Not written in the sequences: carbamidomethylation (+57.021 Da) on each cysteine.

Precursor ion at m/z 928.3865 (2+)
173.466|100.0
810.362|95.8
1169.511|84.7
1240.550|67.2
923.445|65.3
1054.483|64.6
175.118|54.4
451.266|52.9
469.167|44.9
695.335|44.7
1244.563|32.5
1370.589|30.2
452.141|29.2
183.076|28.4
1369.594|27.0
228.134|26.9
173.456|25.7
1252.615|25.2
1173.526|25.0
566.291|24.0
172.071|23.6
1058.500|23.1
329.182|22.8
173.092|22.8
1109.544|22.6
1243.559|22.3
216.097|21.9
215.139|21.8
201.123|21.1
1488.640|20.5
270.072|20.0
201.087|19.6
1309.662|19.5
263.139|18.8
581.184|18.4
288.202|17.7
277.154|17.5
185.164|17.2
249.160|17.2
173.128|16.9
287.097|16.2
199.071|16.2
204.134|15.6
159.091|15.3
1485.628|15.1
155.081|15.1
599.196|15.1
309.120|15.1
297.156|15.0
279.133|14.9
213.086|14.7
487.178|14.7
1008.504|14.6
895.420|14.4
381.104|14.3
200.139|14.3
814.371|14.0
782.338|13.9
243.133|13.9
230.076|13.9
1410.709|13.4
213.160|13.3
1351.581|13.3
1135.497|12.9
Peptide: EAGNDEADMIDEDYLR - fair; alternatively EAGNDEADMIDEDYIR - speculative
Mass alone cannot separate the I and L versions.
Interpreted peaks under the best match:
| m/z | ion |
|---|---|
| 172.07 | int(GN) |
| 173.09 | a2 |
| 175.12 | y1 |
| 183.08 | b2-H2O |
| 201.09 | b2 |
| 230.08 | int(ND) |
| 249.16 | int(YL-CO) |
| 277.15 | int(YL) |
| 287.10 | int(GND) |
| 288.20 | y2 |
| 451.27 | y3 |
| 469.17 | b5-H2O |
| 487.18 | b5 |
| 566.29 | y4 |
| 599.20 | b6-NH3 |
| 695.34 | y5 |
| 810.36 | y6 |
| 923.45 | y7 |
| 1054.48 | y8 |
| 1169.51 | y9 |
| 1240.55 | y10 |
| 1351.58 | y11-H2O |
| 1369.59 | y11 |
| 1370.59 | y11 isotope |

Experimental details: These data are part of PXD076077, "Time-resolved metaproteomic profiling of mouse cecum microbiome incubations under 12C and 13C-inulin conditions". Proteins were subjected to digestion with trypsin. Precursors were fragmented using HCD; instrument: Orbitrap Fusion.